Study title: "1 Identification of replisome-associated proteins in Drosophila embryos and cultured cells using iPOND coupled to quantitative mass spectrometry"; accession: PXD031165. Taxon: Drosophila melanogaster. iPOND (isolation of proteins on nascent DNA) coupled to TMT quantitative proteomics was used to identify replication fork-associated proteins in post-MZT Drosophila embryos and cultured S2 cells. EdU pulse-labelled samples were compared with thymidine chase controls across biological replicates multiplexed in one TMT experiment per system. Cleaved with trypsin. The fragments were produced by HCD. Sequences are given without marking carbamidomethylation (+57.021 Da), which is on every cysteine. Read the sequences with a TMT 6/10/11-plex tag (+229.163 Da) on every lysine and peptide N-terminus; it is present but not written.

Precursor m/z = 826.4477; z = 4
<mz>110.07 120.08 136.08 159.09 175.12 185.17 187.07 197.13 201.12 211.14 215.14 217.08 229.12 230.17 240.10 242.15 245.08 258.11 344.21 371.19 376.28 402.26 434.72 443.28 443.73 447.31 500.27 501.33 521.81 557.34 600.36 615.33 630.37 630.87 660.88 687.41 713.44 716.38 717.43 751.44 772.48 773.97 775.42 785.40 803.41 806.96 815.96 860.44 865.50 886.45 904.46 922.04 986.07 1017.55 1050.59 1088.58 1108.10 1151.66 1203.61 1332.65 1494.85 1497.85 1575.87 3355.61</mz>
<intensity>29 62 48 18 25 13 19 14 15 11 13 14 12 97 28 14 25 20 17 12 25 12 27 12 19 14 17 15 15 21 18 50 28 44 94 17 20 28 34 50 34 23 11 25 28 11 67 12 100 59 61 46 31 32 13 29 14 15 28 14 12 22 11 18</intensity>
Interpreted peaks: [(376.28, "y1"), (447.31, "y2"), (772.48, "y5"), (521.81, "y7²⁺"), (557.34, "y8²⁺"), (630.87, "y9²⁺"), (687.41, "y10²⁺"), (751.44, "y11²⁺"), (815.96, "y12²⁺"), (865.50, "y13²⁺"), (922.04, "y14²⁺"), (986.07, "y15²⁺"), (1050.59, "y16²⁺"), (1108.10, "y17²⁺"), (344.21, "b1"), (443.28, "b2"), (615.33, "b4"), (716.38, "b5"), (803.41, "b6"), (904.46, "b7"), (1017.55, "b8"), (1088.58, "b9"), (1203.61, "b10"), (1332.65, "b11"), (806.96, "y12-H2O²⁺"), (785.40, "b6-H2O"), (886.45, "b7-H2O"), (775.42, "a6"), (187.07, "int(AD)"), (197.13, "int(PV)"), (201.12, "int(VE-CO)"), (215.14, "int(TL)"), (217.08, "int(DT)"), (229.12, "int(VE)"), (240.10, "int(EQ-H2O)"), (242.15, "int(QI)"), (245.08, "int(DE)"), (258.11, "int(EQ)"), (371.19, "int(EQI)"), (120.08, "imm. F"), (230.17, "intact tag")]
Putative peptide: NVGDTSTLADEQIVEQLFANRPVEAK [secure]
Modified residues: only the fixed ones | Molecular formula: C138[13C]8H238N36[15N]2O48 | Theoretical neutral mass: 3301.7560 Da | Mass error: +1.7 ppm | Share of listed intensity explained: 70% | Backbone bonds with an ion: 21 of 25 | Protein: Acetyl-coenzyme A synthetase (AcCoAS, Q9VP61) | Location: 645-670 | Protein's organism: Drosophila melanogaster | Neutral mass: 3301.762 Da